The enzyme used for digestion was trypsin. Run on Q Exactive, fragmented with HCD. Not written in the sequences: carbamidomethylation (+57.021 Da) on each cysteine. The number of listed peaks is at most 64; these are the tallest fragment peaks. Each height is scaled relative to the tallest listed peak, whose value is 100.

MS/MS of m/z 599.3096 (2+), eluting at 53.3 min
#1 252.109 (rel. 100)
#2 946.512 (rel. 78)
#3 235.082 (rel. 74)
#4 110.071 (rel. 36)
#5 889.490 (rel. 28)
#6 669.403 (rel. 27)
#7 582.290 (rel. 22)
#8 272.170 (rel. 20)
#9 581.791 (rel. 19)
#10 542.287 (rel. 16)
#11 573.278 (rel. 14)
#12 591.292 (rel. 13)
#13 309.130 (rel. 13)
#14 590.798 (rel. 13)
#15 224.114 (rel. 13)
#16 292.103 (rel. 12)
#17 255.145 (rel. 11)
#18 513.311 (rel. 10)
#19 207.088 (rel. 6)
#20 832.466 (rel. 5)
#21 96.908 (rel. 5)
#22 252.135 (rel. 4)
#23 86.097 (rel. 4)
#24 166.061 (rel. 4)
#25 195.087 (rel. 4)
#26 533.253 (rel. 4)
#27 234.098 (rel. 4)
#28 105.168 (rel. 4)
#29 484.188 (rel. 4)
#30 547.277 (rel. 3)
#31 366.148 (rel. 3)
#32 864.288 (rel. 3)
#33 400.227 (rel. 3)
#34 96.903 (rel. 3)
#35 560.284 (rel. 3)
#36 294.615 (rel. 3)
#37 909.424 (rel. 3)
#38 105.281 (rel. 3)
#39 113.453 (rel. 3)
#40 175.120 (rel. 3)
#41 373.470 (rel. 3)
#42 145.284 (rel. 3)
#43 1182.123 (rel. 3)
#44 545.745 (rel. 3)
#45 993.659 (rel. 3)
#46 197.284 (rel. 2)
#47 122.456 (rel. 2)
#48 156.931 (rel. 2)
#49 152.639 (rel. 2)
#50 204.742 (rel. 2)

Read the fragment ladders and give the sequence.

The precursor m/z of 599.3096 at charge 2+ translates to a neutral mass of 1196.605 Da.

y series read C-terminus first; origin at water plus a proton (19.018):
y1 175.120: +156.102 = R
y2 272.170: +97.050 = P
y3 400.227: +128.057 = Q
y4 513.311: +113.084 = L/I
y ion 669.403: +156.092 = maybe R, or G + V; order not shown
y ion 832.466: +163.063 = Y
y ion 889.490: +57.024 = G
y ion 946.512: +57.022 = G
The last y ion falls 251.10 short of MH+, which corresponds to maybe H + N; order not shown

In the b series, reading runs from the N-terminus and begins at a proton (1.007):
b2 252.109: +251.102 = maybe H + N; order not shown
b3 309.130: +57.021 = G
b4 366.148: +57.018 = G

The steps fix {251.102}GGY{156.092}LQPR, where a mass stands for residues that they leave open. Leu and Ile weigh the same, so both are written L.

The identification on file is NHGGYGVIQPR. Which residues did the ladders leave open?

Gap 251.102 -> NH (251.102)
Gap 156.092 -> GV (156.090)
Calculated mass 1196.605 Da; observed 1196.605 Da.

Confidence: 0.99
Matched peaks:
86.10,L/I immonium
110.07,H immonium
175.12,y1
195.09,int. HG
224.11,a2
234.10,b2-H2O
235.08,b2-NH3
252.11,b2
255.15,y2-NH3
272.17,y2
292.10,b3-NH3
309.13,b3
366.15,b4
400.23,y3
513.31,y4
542.29,y10++
590.80,prec-NH3++
669.40,y6
832.47,y7
889.49,y8
909.42,b9-NH3
946.51,y9